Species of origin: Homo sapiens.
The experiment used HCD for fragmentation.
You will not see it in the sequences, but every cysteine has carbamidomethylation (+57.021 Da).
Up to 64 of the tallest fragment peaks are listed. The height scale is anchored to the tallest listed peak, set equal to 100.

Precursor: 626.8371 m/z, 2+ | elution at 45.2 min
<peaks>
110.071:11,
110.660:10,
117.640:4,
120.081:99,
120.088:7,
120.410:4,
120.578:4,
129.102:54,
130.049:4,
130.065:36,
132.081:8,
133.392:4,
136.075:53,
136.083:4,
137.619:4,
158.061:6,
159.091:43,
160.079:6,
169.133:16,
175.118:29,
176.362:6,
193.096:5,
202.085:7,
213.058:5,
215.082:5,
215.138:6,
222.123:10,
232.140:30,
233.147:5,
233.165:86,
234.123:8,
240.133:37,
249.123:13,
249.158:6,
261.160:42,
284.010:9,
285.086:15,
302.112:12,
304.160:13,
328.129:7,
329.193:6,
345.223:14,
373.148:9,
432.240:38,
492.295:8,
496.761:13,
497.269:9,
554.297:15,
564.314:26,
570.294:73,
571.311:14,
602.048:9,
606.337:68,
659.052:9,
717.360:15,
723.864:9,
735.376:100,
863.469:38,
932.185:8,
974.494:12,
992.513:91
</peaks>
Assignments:
120.081  immonium F
175.118  y1
232.140  y2
233.165  a2
261.160  b2
345.223  y3
432.240  y7(2+)
492.295  y4
496.761  y8(2+)
570.294  y9(2+)
606.337  y5
717.360  y6-H2O
735.376  y6
863.469  y7
974.494  y8-H2O
992.513  y8
Peptide: IFEKENFIGR 0.99
PTMs: none
Elemental formula: C58H89N15O16
Error: -1.2 ppm
Bond coverage: 9 of 9
From protein: Beta-crystallin A3 (CRYBA1, P05813)